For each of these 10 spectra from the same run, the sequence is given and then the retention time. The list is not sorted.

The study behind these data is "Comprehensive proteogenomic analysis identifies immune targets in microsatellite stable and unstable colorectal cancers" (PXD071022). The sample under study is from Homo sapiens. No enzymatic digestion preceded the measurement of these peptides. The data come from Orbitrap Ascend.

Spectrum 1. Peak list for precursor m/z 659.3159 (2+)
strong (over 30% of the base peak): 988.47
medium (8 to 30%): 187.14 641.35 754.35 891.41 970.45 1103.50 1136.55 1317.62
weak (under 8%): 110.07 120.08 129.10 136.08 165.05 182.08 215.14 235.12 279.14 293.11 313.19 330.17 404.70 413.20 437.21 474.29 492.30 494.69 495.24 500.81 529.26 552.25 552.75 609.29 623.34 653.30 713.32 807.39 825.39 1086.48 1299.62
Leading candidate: TLDPHTRWEY [0.99]
Peaks accounted for: immonium H at 110.07, immonium Y at 136.08, y1+ at 182.08, a2+ at 187.14, b2+ at 215.14, internal PH at 235.12, y2-H2O+ at 293.11, b3+ at 330.17, y6-H2O++ at 437.21, y8++ at 552.25, y4+ at 653.30, y5+ at 754.35, internal PHTRWE at 807.39, y6+ at 891.41, y7-H2O+ at 970.45, y7+ at 988.47, y8+ at 1103.50, b9+ at 1136.55, precursor+ at 1317.62
Recorded at 62.2 min

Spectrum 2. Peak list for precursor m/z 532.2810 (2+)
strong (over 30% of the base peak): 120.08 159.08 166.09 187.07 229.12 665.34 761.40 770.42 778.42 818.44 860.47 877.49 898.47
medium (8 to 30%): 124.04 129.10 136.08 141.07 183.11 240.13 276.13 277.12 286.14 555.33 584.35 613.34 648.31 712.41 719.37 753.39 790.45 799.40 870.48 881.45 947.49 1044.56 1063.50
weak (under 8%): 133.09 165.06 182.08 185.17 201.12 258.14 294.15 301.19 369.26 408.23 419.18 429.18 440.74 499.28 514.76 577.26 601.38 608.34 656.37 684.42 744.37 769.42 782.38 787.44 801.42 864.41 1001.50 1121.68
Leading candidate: GEVLRTNQF [0.99]
Peaks accounted for: immonium F at 120.08, a2+ at 159.08, y1+ at 166.09, b2+ at 187.07, internal EV-CO at 201.12, internal EV at 229.12, a3+ at 258.14, y2-H2O+ at 276.13, y2-NH3+ at 277.12, b3+ at 286.14, y2+ at 294.15, internal VLR at 369.26, b8-H2O++ at 440.74, b5+ at 555.33, y5-NH3+ at 648.31, b6+ at 656.37, y5+ at 665.34, b7-NH3+ at 753.39, y6-NH3+ at 761.40, b7+ at 770.42, y6+ at 778.42, y7-NH3+ at 860.47, a8+ at 870.48, y7+ at 877.49, b8-NH3+ at 881.45, b8+ at 898.47
Recorded at 53.7 min

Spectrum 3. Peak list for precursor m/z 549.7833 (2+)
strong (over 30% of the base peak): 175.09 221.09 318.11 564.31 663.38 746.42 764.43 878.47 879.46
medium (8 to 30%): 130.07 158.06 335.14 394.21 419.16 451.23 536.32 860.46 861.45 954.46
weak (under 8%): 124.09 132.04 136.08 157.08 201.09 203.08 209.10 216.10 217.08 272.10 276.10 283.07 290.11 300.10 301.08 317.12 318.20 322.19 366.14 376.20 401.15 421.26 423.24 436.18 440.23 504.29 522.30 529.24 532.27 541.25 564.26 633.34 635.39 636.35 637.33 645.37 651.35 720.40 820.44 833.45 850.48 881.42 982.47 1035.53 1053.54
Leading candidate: YGNTLVEFR [0.90]; or YGNTVLEFR [0.05]
Two adjacent residues could be the other way round.
Peaks accounted for for the first candidate: immonium Y at 136.08, b2-H2O+ at 203.08, internal NT at 216.10, b2+ at 221.09, b3-H2O+ at 317.12, b3-NH3+ at 318.11, y2+ at 322.19, b3+ at 335.14, b4-NH3+ at 419.16, b4+ at 436.18, y3+ at 451.23, y5-H2O+ at 645.37, y5+ at 663.38, y6-H2O+ at 746.42, y6+ at 764.43, y7-H2O+ at 860.46, y7-NH3+ at 861.45, y7+ at 878.47
Recorded at 63.2 min

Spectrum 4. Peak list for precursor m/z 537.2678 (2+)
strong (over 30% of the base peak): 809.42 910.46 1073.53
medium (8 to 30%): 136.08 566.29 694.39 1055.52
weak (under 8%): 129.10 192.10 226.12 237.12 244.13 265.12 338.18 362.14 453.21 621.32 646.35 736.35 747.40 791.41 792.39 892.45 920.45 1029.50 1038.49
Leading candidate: YTDKIDRY [0.99]
Peaks accounted for: immonium Y at 136.08, a2+ at 237.12, internal DK at 244.13, b2+ at 265.12, y2+ at 338.18, b3-H2O+ at 362.14, y3+ at 453.21, y4+ at 566.29, b5+ at 621.32, y5+ at 694.39, b6+ at 736.35, y6-H2O+ at 791.41, y6-NH3+ at 792.39, y6+ at 809.42, b7+ at 892.45, y7+ at 910.46, precursor+ at 1073.53
Recorded at 33.9 min

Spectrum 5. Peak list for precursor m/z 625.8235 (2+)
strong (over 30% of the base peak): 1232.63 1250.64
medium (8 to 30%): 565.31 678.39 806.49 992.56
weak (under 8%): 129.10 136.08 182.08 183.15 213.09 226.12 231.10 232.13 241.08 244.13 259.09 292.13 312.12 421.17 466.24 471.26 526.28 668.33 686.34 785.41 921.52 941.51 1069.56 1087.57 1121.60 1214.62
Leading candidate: EEADKLVRQY [0.99]
Peaks accounted for: immonium Y at 136.08, y1+ at 182.08, a2+ at 231.10, b2-H2O+ at 241.08, b2+ at 259.09, y2-H2O+ at 292.13, b3-H2O+ at 312.12, y3+ at 466.24, b8++ at 471.26, b9-H2O++ at 526.28, y4+ at 565.31, b6-H2O+ at 668.33, y5+ at 678.39, b6+ at 686.34, b7+ at 785.41, y6+ at 806.49, y7+ at 921.52, b8+ at 941.51, y8+ at 992.56, b9+ at 1069.56, y9+ at 1121.60, precursor+ at 1250.64
Recorded at 44.3 min

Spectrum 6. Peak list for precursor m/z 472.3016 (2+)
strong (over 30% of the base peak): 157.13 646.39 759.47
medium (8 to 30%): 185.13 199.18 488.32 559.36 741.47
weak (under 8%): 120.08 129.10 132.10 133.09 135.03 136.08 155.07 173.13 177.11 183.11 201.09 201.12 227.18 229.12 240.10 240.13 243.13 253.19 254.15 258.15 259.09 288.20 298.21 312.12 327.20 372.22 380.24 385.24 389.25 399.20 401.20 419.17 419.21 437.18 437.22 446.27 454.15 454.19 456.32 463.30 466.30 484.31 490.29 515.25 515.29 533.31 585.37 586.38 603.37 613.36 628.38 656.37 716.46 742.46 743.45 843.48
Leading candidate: ALLSAVTRL [0.99]
Peaks accounted for: y1+ at 132.10, a2+ at 157.13, internal LS-CO at 173.13, internal LS-H2O at 183.11, b2+ at 185.13, internal LL-CO at 199.18, internal LS at 201.12, internal LL at 227.18, internal SAV-H2O at 240.13, internal SAV at 258.15, y2+ at 288.20, b3+ at 298.21, y3-NH3+ at 372.22, y7++ at 380.24, b4+ at 385.24, y3+ at 389.25, precursor-H2O++ at 463.30, y4+ at 488.32, y5+ at 559.36, y6-H2O+ at 628.38, y6+ at 646.39, y7-H2O+ at 741.47, y7+ at 759.47
Recorded at 88.3 min

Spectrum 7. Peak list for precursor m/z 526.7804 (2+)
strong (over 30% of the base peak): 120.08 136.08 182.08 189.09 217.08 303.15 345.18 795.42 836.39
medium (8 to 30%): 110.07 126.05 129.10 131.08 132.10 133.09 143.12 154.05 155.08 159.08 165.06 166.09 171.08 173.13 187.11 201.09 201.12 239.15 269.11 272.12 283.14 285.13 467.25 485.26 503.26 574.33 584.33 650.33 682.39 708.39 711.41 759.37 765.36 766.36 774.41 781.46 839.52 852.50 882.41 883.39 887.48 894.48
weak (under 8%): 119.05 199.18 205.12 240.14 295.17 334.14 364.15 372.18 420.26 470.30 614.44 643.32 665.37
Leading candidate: SAVSWRTVF [0.95]
Peaks accounted for: immonium F at 120.08, a2+ at 131.08, b2+ at 159.08, y1+ at 166.09, b3-H2O+ at 240.14, b4+ at 345.18, y5+ at 708.39, y6+ at 795.42, b8+ at 887.48, y7+ at 894.48
Looks chimeric with: AEAVQKFFL [z=2] - y1+ at 132.10, b2+ at 201.09, b3+ at 272.12, y5+ at 682.39, b7+ at 774.41, y6+ at 781.46, y7+ at 852.50
Recorded at 92.1 min

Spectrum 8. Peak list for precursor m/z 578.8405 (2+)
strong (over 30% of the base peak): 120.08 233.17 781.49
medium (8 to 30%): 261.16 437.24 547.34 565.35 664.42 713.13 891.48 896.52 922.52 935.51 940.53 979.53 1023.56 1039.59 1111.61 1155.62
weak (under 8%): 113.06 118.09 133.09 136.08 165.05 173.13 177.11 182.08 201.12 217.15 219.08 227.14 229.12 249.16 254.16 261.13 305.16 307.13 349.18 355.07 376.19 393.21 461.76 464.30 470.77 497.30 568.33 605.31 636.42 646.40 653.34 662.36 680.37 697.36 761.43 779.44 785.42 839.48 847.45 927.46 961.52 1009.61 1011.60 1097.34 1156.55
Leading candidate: FLDPRPLTVV [0.99]
Peaks accounted for: y1+ at 118.09, immonium F at 120.08, internal TV-CO at 173.13, internal TV at 201.12, y2+ at 217.15, internal LD at 229.12, a2+ at 233.17, internal PR at 254.16, b2+ at 261.16, b3+ at 376.19, b8-H2O++ at 461.76, internal PRPL at 464.30, b8++ at 470.77, internal PRPLT at 565.35, internal PRPLTV at 664.42, y7+ at 781.49, b7+ at 839.48, y8+ at 896.52, b8-H2O+ at 922.52, b8+ at 940.53, y9+ at 1009.61, a9+ at 1011.60, b9+ at 1039.59
Recorded at 89.9 min

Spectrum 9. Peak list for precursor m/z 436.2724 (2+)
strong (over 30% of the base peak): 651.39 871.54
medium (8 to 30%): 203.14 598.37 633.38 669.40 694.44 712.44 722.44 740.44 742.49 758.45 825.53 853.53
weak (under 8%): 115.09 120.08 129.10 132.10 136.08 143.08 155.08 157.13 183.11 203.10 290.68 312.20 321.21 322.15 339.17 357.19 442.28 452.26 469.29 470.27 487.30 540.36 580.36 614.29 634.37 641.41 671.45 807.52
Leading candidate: EARLKAAI [0.85]; or EARLKAAL [0.10]
These differ only by I and L, which have the same mass.
Peaks accounted for for the first candidate: y1+ at 132.10, y2+ at 203.14, b5-H2O++ at 290.68, b3+ at 357.19, a4+ at 442.28, b4-H2O+ at 452.26, b4+ at 470.27, b5-H2O+ at 580.36, b5+ at 598.37, a6+ at 641.41, b6-H2O+ at 651.39, b6+ at 669.40, y6+ at 671.45, a7+ at 712.44, b7-H2O+ at 722.44, b7+ at 740.44, y7+ at 742.49, precursor+ at 871.54
Recorded at 36.4 min

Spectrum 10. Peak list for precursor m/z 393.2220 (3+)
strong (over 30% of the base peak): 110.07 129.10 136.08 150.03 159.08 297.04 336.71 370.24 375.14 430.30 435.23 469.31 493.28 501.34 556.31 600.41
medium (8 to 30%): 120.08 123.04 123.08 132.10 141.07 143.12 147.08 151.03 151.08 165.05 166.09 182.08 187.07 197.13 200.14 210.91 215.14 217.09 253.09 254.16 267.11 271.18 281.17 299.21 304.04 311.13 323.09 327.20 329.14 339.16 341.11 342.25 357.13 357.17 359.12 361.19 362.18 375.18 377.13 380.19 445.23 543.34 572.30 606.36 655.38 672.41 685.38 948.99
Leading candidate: HEILLHPRY [0.99]
Peaks accounted for: immonium H at 110.07, immonium Y at 136.08, y1+ at 182.08, b2+ at 267.11, b3-H2O+ at 362.18, b3+ at 380.19, y3+ at 435.23, b4+ at 493.28, y4+ at 572.30, b5+ at 606.36, y5+ at 685.38
Recorded at 46.4 min